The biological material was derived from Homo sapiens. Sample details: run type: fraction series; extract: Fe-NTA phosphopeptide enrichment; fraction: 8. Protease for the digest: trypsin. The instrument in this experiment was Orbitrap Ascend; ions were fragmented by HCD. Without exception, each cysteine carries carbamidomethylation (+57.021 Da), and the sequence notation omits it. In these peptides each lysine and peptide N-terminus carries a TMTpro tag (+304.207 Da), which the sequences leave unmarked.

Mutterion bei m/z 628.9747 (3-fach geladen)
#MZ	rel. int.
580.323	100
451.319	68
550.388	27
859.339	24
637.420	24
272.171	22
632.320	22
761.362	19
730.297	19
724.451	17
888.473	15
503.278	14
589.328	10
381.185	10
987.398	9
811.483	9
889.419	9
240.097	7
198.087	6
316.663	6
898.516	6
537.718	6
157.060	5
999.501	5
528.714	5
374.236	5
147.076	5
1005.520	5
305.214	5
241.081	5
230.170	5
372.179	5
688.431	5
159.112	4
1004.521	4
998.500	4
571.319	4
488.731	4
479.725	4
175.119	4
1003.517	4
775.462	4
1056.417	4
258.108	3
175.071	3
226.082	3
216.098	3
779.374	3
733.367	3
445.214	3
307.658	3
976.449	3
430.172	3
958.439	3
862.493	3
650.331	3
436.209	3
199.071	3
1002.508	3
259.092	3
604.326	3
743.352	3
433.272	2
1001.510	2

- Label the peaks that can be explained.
  451.319 y1
550.388 y2
637.420 y3
724.451 y4
811.483 y5
898.516 y6
730.297 b3
859.339 b4
987.398 b5
503.278 b2-H3PO4
632.320 b3-H3PO4
761.362 b4-H3PO4
889.419 b5-H3PO4
976.449 b6-H3PO4
1056.417 b6-H2O
147.076 internal SS-CO
157.060 internal SS-H2O
175.071 internal SS
198.087 internal QS-H2O
216.098 internal QS
240.097 internal EQ-H2O
241.081 internal EE-H2O
258.108 internal EQ
259.092 internal EE
305.214 intact tag

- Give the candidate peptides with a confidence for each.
  S(ph)EEEQSSSSVK [confident]

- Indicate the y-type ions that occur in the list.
  y1, y2, y3, y4, y5 and y6.

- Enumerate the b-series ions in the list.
  b3, b4 and b5.